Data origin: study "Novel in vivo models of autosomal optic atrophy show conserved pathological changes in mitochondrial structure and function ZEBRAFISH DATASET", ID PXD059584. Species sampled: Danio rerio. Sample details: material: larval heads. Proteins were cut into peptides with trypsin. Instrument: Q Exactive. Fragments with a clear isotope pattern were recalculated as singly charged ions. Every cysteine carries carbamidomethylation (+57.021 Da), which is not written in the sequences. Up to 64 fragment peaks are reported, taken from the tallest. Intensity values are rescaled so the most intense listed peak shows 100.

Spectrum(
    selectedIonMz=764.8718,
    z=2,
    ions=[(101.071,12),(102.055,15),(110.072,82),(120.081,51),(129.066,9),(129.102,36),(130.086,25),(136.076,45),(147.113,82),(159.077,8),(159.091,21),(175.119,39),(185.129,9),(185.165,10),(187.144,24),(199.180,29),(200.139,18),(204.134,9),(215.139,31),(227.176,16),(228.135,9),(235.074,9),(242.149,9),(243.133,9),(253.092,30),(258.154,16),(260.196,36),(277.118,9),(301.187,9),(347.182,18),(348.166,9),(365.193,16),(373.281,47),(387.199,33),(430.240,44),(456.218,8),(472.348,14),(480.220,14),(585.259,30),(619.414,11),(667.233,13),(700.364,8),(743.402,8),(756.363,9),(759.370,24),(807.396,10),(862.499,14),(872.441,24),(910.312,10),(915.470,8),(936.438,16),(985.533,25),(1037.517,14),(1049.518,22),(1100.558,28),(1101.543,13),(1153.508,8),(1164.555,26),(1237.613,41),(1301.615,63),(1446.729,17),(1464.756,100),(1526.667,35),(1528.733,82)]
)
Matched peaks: 175.12 (y1 +R); 807.40 (y7); 936.44 (y8 +E); 1164.56 (y10 +DL); 1301.62 (y11 +H); 228.14 (b2 +NL); 365.19 (b3 +H); 480.22 (b4 +D); 743.40 (y7-CH4SO); 872.44 (y8-CH4SO); 985.53 (y9-CH4SO); 1100.56 (y10-CH4SO); 1237.61 (y11-CH4SO); 347.18 (b3-H2O); 348.17 (b3-NH3); 200.14 (a2); 756.36 (precursor-NH3++); 1528.73 (precursor); 102.06 (imm(E)); 110.07 (imm(H))
Proposed sequence: NLHDLEEATAM[Oxidation]IR (prob. 99%)
PTMs: oxidation on M11
Calculated monoisotopic mass: 1527.7351 Da
Error: -4.0 ppm
Explained intensity: 35%
Cleavages seen: 6 of 12
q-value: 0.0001
From protein: T-complex protein 1 subunit theta isoform X1 (cct8, A0ACD6B7F7)
Taxon: Danio rerio
Residues whose order the peaks leave open: N1-L2, E7-I12